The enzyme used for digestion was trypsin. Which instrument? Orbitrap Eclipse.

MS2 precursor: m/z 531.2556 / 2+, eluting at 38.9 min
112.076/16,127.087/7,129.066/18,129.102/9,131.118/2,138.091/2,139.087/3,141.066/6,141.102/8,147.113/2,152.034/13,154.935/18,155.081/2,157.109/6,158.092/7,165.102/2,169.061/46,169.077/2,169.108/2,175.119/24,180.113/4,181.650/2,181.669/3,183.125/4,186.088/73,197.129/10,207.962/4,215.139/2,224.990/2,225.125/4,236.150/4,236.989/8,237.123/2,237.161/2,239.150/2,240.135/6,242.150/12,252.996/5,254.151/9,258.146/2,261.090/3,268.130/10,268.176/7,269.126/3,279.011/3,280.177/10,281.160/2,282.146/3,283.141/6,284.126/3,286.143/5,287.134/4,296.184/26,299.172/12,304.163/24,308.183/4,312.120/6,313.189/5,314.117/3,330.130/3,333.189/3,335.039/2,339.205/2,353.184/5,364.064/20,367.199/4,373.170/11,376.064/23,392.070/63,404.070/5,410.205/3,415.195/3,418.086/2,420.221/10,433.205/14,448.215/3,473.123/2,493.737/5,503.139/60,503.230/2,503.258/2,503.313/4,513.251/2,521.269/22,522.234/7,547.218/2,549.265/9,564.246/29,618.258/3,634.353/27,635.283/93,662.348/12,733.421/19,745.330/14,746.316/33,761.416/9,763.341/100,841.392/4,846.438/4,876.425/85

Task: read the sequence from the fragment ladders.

Precursor neutral mass is 1060.497 Da (m/z 531.2556, charge state 2+).

We read the y series from the C-terminus, starting from water plus a proton (19.018):
y1 175.119: +156.101 = R
y2 304.163: +129.044 = E
y3 433.205: +129.042 = E
y4 564.246: +131.041 = M
y5 635.283: +71.037 = A
y6 763.341: +128.058 = Q
y7 876.425: +113.084 = L/I
Last y -> MH+ (whole peptide): 185.08 = a gap, perhaps A + N, or G + Q

The b series goes from the N-terminus, and its starting value is a proton (1.007):
b2 186.088: +185.081 = a gap, perhaps A + N, or G + Q
b3 299.172: +113.084 = L/I

Combined: [185.081]LQAMEER. These steps give only the mass of each gap. I and L are not distinguished.

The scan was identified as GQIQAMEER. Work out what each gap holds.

The gap of 185.081 is GQ, calculated 185.080.
The peptide's calculated mass is 1060.497 Da.

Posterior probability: 99%
Ion assignments:
y6	763.34
y5	635.28
y7	876.43
b2	186.09
b2-NH3	169.06
y6-NH3	746.32
y4	564.25
y1	175.12
y2	304.16
y3	433.21
y6-H2O	745.33
int QI	242.15
b3	299.17
y6-H2O++	373.17
a2	158.09
y1-H2O	157.11
int IQA	313.19
y8-H2O++	493.74
y2-NH3	287.13
b3-NH3	282.15
b4-NH3	410.21
y5-NH3	618.26
y3-H2O	415.20
int ME	261.09
y4-NH3	547.22
b3-H2O	281.16